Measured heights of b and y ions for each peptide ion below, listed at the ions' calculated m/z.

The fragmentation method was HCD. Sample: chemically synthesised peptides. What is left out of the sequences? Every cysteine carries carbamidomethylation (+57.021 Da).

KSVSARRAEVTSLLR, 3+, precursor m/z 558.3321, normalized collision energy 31
<pre>
175.119 [100] y_1
216.134 [5] b_2
288.203 [4] y_2
315.203 [3] b_3
393.241 [15] b_7^2
401.287 [3] y_3
428.759 [4] b_8^2
488.319 [5] y_4
493.281 [46] b_9^2
522.812 [11] y_9^2
542.815 [7] b_10^2
589.367 [14] y_5
593.339 [4] b_11^2
600.862 [3] y_10^2
629.373 [6] b_6
636.381 [4] y_11^2
679.897 [24] y_12^2
688.435 [22] y_6
693.397 [61] b_13^2
729.431 [9] y_13^2
749.939 [72] b_14^2
772.947 [20] y_14^2
817.478 [4] y_7
888.515 [7] y_8
</pre>

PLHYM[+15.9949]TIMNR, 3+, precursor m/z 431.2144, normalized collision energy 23
<pre>
175.119 [7] y_1
210.605 [3] y_3^2
211.144 [2] b_2
256.137 [5] b_4^2
267.147 [2] y_4^2
289.162 [11] y_2
317.671 [2] y_5^2
329.655 [23] b_5^2
348.203 [10] b_3
380.178 [18] b_6^2
391.188 [1] y_6^2
420.202 [100] y_3
436.720 [5] b_7^2
472.720 [5] y_7^2
511.266 [11] b_4
533.286 [21] y_4
541.250 [10] y_8^2
597.792 [19] y_9^2
634.334 [22] y_5
658.302 [4] b_5
759.349 [17] b_6
872.433 [2] b_7
944.433 [2] y_7
</pre>

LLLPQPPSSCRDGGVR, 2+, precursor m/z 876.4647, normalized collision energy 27
<pre>
175.119 [46] y_1
227.175 [34] b_2
340.259 [12] b_3
388.230 [100] y_4
594.283 [31] y_11^2
706.839 [96] y_13^2
763.381 [15] y_14^2
819.923 [19] y_15^2
1364.699 [53] b_12
1577.810 [19] b_15
</pre>

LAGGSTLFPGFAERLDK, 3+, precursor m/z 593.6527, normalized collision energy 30
<pre>
147.113 [14] y_1
185.128 [42] b_2
242.150 [7] b_3
299.171 [3] b_4
487.251 [5] b_6
516.777 [43] y_9^2
590.311 [32] y_10^2
646.854 [8] y_11^2
697.377 [11] y_12^2
731.405 [14] y_6
769.404 [7] y_14^2
797.915 [69] y_15^2
833.433 [37] y_16^2
878.473 [4] y_7
935.495 [12] y_8
1032.547 [100] y_9
1179.616 [20] y_10
</pre>

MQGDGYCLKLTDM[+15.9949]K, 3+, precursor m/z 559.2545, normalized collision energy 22
<pre>
147.113 [1] y_1
260.106 [24] b_2
294.148 [12] y_2
312.157 [1] y_5^2
317.128 [1] b_3
376.205 [1] y_6^2
409.175 [1] y_3
432.155 [1] b_4
510.223 [2] y_4
512.762 [2] y_8^2
583.770 [1] b_10^2
622.804 [6] y_10^2
623.307 [6] y_5
680.318 [4] y_11^2
691.808 [13] b_12^2
708.828 [100] y_12^2
751.402 [1] y_6
772.858 [21] y_13^2
925.354 [1] b_8
</pre>

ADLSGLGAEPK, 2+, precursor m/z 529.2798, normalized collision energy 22
<pre>
147.113 [30] y_1
187.071 [34] b_2
244.166 [45] y_2
300.155 [35] b_3
373.208 [8] y_3
387.187 [24] b_4
436.248 [62] y_9^2
501.267 [77] y_5
557.293 [30] b_6
671.372 [89] y_7
758.404 [100] y_8
814.394 [14] b_9
871.488 [27] y_9
</pre>